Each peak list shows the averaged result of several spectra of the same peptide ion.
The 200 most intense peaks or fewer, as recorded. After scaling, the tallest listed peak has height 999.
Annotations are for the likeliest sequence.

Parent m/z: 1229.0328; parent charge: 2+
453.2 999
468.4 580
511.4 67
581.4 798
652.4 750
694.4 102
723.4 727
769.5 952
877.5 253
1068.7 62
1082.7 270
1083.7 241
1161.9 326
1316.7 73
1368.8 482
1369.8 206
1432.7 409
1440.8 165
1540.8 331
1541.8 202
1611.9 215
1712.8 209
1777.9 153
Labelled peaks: y_4 = 468.4 | y_7 +ETA = 769.5 | y_14 = 1432.7 | b_13 = 1082.7 | b_17-H2O = 1440.8 | a_6 = 511.4
Leading candidate: AHSN(+0.98)GAAATATAGGGDM(+15.99)DDETAPVPR - 60%

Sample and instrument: This sample is of Zea mays origin. Precursors were fragmented using HCD. MS2 resolution: low (0.5 m/z tolerance).